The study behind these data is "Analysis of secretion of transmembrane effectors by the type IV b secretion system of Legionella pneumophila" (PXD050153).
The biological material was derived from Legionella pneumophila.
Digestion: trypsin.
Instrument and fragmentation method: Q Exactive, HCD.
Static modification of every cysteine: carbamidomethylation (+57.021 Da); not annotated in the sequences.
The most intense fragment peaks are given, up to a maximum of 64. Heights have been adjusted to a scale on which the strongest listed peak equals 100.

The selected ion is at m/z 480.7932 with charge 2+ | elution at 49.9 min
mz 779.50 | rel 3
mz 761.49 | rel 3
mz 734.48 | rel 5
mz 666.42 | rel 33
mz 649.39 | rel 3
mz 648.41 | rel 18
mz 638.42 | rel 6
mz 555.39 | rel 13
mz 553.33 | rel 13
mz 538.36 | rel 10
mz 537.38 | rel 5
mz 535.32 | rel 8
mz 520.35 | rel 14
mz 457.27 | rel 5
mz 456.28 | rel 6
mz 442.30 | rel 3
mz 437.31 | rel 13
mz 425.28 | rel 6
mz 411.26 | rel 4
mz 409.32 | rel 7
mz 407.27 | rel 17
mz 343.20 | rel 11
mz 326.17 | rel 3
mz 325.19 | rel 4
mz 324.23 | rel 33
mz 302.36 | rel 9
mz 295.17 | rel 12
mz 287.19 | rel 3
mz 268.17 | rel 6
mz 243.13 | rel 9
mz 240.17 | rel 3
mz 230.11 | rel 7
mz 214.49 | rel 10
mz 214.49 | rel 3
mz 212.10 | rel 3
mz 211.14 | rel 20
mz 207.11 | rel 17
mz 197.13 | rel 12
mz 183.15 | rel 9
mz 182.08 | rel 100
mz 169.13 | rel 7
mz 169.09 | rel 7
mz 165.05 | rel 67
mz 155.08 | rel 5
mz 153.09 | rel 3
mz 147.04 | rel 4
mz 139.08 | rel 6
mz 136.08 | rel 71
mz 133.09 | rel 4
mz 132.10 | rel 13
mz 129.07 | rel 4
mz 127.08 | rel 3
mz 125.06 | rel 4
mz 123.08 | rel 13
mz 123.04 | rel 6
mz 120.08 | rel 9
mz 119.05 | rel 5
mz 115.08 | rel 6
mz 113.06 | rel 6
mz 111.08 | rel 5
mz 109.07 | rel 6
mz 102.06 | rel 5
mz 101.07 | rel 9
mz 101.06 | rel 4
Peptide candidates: {"LPLLTQLY": "99%"}
Chemical formula: C47H77N9O12
Calculated mass: 959.5692 Da
Matched intensity: 56%
Backbone bonds with an ion: 6 of 7
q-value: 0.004
Order not shown by the fragments: L1-P2
Fragment matches:
mz 779.50 | rel 3 | ion b7
mz 761.49 | rel 3 | ion b7-H2O
mz 734.48 | rel 5 | ion unknown
mz 666.42 | rel 33 | ion b6
mz 649.39 | rel 3 | ion b6-NH3
mz 648.41 | rel 18 | ion b6-H2O
mz 638.42 | rel 6 | ion a6
mz 555.39 | rel 13 | ion unknown
mz 553.33 | rel 13 | ion internal PLLTQ
mz 538.36 | rel 10 | ion b5
mz 537.38 | rel 5 | ion unknown
mz 535.32 | rel 8 | ion unknown
mz 520.35 | rel 14 | ion b5-H2O
mz 457.27 | rel 5 | ion unknown
mz 456.28 | rel 6 | ion internal LLTQ
mz 442.30 | rel 3 | ion unknown
mz 437.31 | rel 13 | ion b4
mz 425.28 | rel 6 | ion internal PLLT
mz 411.26 | rel 4 | ion unknown
mz 409.32 | rel 7 | ion a4
mz 407.27 | rel 17 | ion unknown
mz 343.20 | rel 11 | ion internal LTQ
mz 326.17 | rel 3 | ion unknown
mz 325.19 | rel 4 | ion internal LTQ-H2O
mz 324.23 | rel 33 | ion b3
mz 302.36 | rel 9 | ion unknown
mz 295.17 | rel 12 | ion y2
mz 287.19 | rel 3 | ion unknown
mz 268.17 | rel 6 | ion unknown
mz 243.13 | rel 9 | ion unknown
mz 240.17 | rel 3 | ion unknown
mz 230.11 | rel 7 | ion internal TQ
mz 214.49 | rel 10 | ion unknown
mz 214.49 | rel 3 | ion unknown
mz 212.10 | rel 3 | ion internal TQ-H2O
mz 211.14 | rel 20 | ion b2
mz 207.11 | rel 17 | ion unknown
mz 197.13 | rel 12 | ion unknown
mz 183.15 | rel 9 | ion a2
mz 182.08 | rel 100 | ion y1
mz 169.13 | rel 7 | ion unknown
mz 169.09 | rel 7 | ion unknown
mz 165.05 | rel 67 | ion unknown
mz 155.08 | rel 5 | ion unknown
mz 153.09 | rel 3 | ion unknown
mz 147.04 | rel 4 | ion unknown
mz 139.08 | rel 6 | ion unknown
mz 136.08 | rel 71 | ion immonium Y
mz 133.09 | rel 4 | ion unknown
mz 132.10 | rel 13 | ion unknown
mz 129.07 | rel 4 | ion unknown
mz 127.08 | rel 3 | ion unknown
mz 125.06 | rel 4 | ion unknown
mz 123.08 | rel 13 | ion unknown
mz 123.04 | rel 6 | ion unknown
mz 120.08 | rel 9 | ion unknown
mz 119.05 | rel 5 | ion unknown
mz 115.08 | rel 6 | ion unknown
mz 113.06 | rel 6 | ion unknown
mz 111.08 | rel 5 | ion unknown
mz 109.07 | rel 6 | ion unknown
mz 102.06 | rel 5 | ion unknown
mz 101.07 | rel 9 | ion immonium Q
mz 101.06 | rel 4 | ion unknown